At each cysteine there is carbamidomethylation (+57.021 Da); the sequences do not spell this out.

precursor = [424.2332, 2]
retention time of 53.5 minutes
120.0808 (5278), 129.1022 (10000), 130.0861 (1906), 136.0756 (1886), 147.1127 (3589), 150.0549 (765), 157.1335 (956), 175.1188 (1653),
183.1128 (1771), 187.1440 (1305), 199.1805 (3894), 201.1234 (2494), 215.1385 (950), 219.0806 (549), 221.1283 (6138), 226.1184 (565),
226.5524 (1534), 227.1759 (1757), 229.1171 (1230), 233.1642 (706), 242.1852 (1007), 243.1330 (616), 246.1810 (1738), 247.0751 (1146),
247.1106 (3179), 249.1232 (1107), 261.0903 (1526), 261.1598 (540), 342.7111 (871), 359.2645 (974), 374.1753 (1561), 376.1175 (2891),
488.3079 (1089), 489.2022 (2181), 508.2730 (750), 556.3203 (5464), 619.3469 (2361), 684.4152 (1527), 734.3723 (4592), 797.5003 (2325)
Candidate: LDMELVK, 0.99
Modifications: none; Calculated mass: 846.4521 Da; Precursor error: -0.3 ppm; Intensity explained: 42%; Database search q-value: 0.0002; From protein: ATP-dependent 6-phosphofructokinase (pfkA, H9UET0); Position in protein: 307-313; Protein's organism: Fervidobacterium pennivorans
Labelled peaks: 129.1022 (y1-18) | 734.3723 (y6) | 147.1127 (y1) | 376.1175 (internal DME) | 201.1234 (a2) | 619.3469 (y5) | 489.2022 (b4) | 130.0861 (y1-17) | 246.1810 (y2) | 374.1753 (internal MEL) | 229.1171 (b2) | 488.3079 (y4) | 359.2645 (y3)

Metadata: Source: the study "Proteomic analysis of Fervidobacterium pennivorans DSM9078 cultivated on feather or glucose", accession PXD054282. Taxon: Fervidobacterium pennivorans DSM 9078. Sample details: strain: DSM 9078; genome: CP003260. Digestion enzyme: trypsin. Data were collected on Orbitrap Exploris 480.